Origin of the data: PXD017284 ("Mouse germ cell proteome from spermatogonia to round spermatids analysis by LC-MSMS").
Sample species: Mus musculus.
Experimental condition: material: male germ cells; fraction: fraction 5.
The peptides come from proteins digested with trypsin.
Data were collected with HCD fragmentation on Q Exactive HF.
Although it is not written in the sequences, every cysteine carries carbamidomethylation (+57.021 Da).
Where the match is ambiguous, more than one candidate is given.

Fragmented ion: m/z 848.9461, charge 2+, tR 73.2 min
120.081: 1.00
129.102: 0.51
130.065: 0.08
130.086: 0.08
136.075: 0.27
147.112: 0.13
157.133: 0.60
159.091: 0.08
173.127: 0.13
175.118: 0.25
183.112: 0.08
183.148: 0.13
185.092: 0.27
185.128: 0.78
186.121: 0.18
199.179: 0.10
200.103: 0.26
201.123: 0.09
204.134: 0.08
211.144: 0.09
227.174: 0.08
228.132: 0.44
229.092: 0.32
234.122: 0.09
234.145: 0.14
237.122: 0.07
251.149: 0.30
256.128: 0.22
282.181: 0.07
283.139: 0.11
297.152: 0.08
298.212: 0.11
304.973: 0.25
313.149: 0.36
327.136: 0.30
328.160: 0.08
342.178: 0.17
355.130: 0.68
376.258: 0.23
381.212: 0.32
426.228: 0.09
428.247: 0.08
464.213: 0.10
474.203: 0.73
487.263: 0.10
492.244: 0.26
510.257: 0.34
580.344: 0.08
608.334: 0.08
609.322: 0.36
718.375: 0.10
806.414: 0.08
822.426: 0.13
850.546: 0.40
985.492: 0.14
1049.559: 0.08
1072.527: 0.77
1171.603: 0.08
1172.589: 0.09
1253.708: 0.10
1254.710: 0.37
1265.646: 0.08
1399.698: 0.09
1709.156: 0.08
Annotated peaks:
147.11: y1 +K
234.15: y2 +S
381.21: y3 +F
510.26: y4 +E
609.32: y5 +V
822.43: y7 +NV
985.49: y8 +Y
1072.53: y9 +S
1171.60: y10 +V
1399.70: y12 +NN
185.13: b2 +AL
298.21: b3 +L
129.10: y1-H2O
130.09: y1-NH3
492.24: y4-H2O
608.33: b6-NH3
157.13: a2
328.16: internal NNV
342.18: internal LNN
464.21: internal NVSY
120.08: imm. F
136.08: imm. Y
Rank 1: ALLNNVSYNVVEFSK, 0.99
Formula: C77H121N19O24
Theoretical neutral mass: 1695.8832 Da
Error: -3.3 ppm
Intensity explained: 45%
Bonds covered: 11 of 14
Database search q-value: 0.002
Measured neutral mass: 1695.878 Da
Order taken from the database: A1-L2, N9-V10